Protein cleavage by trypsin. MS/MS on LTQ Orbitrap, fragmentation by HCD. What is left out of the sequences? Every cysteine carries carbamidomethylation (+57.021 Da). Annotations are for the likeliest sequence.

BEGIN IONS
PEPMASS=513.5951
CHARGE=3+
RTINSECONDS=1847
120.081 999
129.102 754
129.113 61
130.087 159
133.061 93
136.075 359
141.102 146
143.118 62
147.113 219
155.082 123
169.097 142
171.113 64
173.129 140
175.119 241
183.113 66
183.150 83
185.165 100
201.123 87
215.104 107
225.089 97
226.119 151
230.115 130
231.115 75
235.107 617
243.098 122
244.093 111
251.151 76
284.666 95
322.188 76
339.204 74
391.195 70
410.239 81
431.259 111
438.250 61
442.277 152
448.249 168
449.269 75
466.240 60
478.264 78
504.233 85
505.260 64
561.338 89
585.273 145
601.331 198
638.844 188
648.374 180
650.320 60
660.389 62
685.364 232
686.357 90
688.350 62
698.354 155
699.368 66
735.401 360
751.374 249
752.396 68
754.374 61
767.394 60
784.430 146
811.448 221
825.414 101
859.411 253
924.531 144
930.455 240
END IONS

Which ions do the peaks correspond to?
imm. F = 120.081 | imm. R = 129.113 | y_1 = 175.119 | a_2 = 235.107 | y_3 = 391.195 | y_5 = 585.273 | y_11-H2O++ = 601.331 | y_12++ = 638.844 | y_6 = 698.354 | y_7 = 811.448 | y_8 = 924.531

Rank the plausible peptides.
DFGASHIIIGHSER
Estimated confidence: 0.99
Other candidates: n/a

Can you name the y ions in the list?
y1, y3, y5, y6, y7, y8 and y12.

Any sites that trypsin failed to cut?
Missed cleavages: none.

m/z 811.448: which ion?
m/z 811.448 is identified as y_7, representing the last 7 residues (IIGHSER), charge 1+.